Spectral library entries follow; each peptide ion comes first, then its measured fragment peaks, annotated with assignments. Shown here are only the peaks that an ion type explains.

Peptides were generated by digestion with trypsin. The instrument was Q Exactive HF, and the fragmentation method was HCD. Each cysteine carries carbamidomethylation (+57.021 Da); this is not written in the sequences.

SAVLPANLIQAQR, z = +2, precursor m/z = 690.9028
101.071[4] (immonium Q)
131.082[7] (a2)
141.102[5] (internal PA-CO)
158.092[8] (y1-NH3)
159.076[26] (b2)
169.097[8] (internal PA)
175.119[11] (y1)
185.165[8] (internal VL-CO)
186.087[11] (internal AN)
213.158[4] (internal VL)
258.145[62] (b3)
283.140[8] (internal PAN)
374.214[6] (y3)
396.223[8] (internal LPAN)
497.276[3] (y9-NH3++)
502.274[10] (y4)
505.791[15] (y9++)
562.332[4] (y10++)
615.357[14] (y5)
728.443[7] (y6)
842.483[14] (y7)
913.518[10] (y8)
993.543[4] (y9-NH3)
1010.573[100] (y9)
1123.657[8] (y10)
Conf.: 99%

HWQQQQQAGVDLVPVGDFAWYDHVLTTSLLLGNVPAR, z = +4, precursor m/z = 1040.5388
343.161[17] (internal AGVD)
343.208[24] (y3)
482.723[25] (b7++)
518.242[47] (b8++)
546.751[47] (b9++)
556.320[14] (y5)
580.260[19] (b4)
596.289[27] (b10++)
613.341[65] (y6)
653.799[18] (b11++)
654.302[20] (b11++ isotope)
708.319[33] (b5)
726.429[36] (y7)
836.379[28] (b6)
839.515[24] (y8)
964.432[43] (b7)
1035.474[31] (b8)
1092.487[33] (b9)
1191.571[16] (b10)
1241.718[23] (y12)
1306.591[41] (b11)
1312.676[15] (y24-NH3++)
1321.199[100] (y24++)
1354.811[44] (y13)
1453.872[17] (y14)
1518.743[42] (b13)
1590.943[21] (y15)
1869.024[14] (y17)
Conf.: 99%